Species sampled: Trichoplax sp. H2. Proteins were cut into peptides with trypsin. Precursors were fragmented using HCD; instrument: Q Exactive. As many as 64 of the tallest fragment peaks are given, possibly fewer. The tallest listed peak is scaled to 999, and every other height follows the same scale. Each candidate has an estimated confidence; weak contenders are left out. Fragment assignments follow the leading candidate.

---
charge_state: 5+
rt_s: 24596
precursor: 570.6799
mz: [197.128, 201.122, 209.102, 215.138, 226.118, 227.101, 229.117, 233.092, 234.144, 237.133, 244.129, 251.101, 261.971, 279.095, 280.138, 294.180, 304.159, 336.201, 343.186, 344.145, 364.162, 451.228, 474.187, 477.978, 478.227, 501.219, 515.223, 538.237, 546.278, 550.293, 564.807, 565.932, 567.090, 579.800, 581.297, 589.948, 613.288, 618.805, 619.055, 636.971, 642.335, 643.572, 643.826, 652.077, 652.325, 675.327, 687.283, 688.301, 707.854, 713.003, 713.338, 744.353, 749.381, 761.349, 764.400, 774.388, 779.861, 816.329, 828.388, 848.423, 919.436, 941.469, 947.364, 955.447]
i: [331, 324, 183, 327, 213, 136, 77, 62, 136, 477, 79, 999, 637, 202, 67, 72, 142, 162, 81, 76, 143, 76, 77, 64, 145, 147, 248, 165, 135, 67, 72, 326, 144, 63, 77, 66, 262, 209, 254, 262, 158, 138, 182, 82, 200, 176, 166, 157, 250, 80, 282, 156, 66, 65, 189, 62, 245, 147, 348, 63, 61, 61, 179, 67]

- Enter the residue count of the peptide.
  Length: 26 residues.

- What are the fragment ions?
  364.162 y3 +GC(cam)K
501.219 y4 +H
687.283 y6 +GE
344.145 y6++
816.329 y7 +E
947.364 y8 +M
474.187 y8++
538.237 y9++ +K
744.353 y13++
779.861 y14++ +A
565.932 y15+++ +H
919.436 y17++ +AA
613.288 y17+++
636.971 y18+++ +A
713.003 y20+++ +DL
279.095 b2 +DY
515.223 b4 +VH
828.388 b7 +VVD
941.469 b8 +L
848.423 b24+++
251.101 a2
280.138 internal-AAH
336.201 internal-VHV
451.228 internal-HVVD

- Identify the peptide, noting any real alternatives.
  {"DYVHVVDLAAAHALAIDKMEGEHGC(cam)K": 0.99}

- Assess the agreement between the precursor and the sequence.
  Calculated m/z 570.6800 implies an error of -0.2 ppm.

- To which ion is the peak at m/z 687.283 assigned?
  The m/z 687.283 peak is y6, meaning the last 6 residues (GEHGCK), charge 1+.

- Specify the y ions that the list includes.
  y3, y4, y6, y7, y8, y9, y13, y14, y15, y17, y18 and y20.